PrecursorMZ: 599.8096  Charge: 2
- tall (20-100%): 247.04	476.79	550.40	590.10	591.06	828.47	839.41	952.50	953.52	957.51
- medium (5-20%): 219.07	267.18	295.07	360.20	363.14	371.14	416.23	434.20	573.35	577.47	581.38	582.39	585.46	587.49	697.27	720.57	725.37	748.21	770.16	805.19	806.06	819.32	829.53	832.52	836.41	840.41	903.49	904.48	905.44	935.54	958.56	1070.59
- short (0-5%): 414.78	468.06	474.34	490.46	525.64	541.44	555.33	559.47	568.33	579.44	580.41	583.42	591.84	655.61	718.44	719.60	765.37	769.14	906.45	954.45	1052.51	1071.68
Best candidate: VFLNQYASEK (near certain)
Matched intensity: 52%
Backbone bonds with an ion: 7 of 9
Precursor neutral mass: 1197.605 Da
Fragment matches: 952.50 (y(8)+), 839.41 (y(7)+), 591.06 (parent-H2O++), 247.04 (b(2)+), 476.79 (y(8)++), 953.52 (y(8)+ iso1), 550.40 (y(9)++), 363.14 (y(3)+), 219.07 (a(2)+), 725.37 (y(6)+), 434.20 (y(4)+), 840.41 (y(7)+ iso1), 360.20 (b(3)+), 819.32 (b(7)-NH3+), 836.41 (b(7)+), 935.54 (y(8)-NH3+), 416.23 (y(4)-H2O+), 474.34 (b(4)+), 765.37 (b(6)+), 1052.51 (b(9)+)

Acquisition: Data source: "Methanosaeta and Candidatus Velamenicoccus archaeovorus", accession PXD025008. Experimental condition: run type: fraction series; organism: Methanosaeta and Candidatus Velamenicoccus archaeovorus (enrichment culture); material: cells; medium: methanogenic medium with limonene as carbon source; fraction: gel slice 10. Digestion: trypsin. Precursors were fragmented using CID; instrument: LTQ Orbitrap Velos. Low-resolution MS/MS; allow 0.5 m/z on fragment masses.